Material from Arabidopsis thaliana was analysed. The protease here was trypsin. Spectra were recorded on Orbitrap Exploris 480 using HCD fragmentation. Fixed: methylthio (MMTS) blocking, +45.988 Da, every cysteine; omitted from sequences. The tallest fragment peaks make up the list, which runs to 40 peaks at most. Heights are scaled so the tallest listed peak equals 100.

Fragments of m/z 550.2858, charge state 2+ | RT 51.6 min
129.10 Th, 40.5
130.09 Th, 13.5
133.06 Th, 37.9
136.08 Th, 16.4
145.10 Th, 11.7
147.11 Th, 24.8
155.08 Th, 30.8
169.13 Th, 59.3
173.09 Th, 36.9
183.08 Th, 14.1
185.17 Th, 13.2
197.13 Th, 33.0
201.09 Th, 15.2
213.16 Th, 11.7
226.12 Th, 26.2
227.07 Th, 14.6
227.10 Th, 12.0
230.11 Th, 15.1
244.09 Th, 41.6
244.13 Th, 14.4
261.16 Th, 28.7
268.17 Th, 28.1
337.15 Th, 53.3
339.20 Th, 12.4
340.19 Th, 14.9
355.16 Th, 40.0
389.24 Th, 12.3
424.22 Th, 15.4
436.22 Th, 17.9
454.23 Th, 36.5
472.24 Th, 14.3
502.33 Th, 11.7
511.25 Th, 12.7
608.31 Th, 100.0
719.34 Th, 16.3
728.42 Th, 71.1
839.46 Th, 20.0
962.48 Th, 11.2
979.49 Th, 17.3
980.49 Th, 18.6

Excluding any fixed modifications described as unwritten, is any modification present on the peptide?
None.

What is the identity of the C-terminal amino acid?
K, lysine.

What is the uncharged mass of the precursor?
1098.557 Da, where the mass equals 2 times (m/z − 1.00728).

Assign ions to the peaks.
129.10 (y1-H2O) | 130.09 (y1-NH3) | 147.11 (y1) | 227.07 (b2-NH3) | 244.09 (b2) | 337.15 (internal QPE-H2O) | 340.19 (internal PEL) | 355.16 (internal QPE) | 389.24 (y3) | 502.33 (y4) | 728.42 (y6) | 839.46 (y7-NH3)

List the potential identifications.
{"DQQPELLEK": 0.99}

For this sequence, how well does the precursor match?
We calculate m/z 550.2851, so the error is +1.2 ppm.

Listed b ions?
b2.

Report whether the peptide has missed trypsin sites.
No site was missed.

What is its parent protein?
Signal recognition particle subunit SRP54 3 (SRP-54C, P49967), residues 314 to 322 (not unique: other genes encoding it, 2).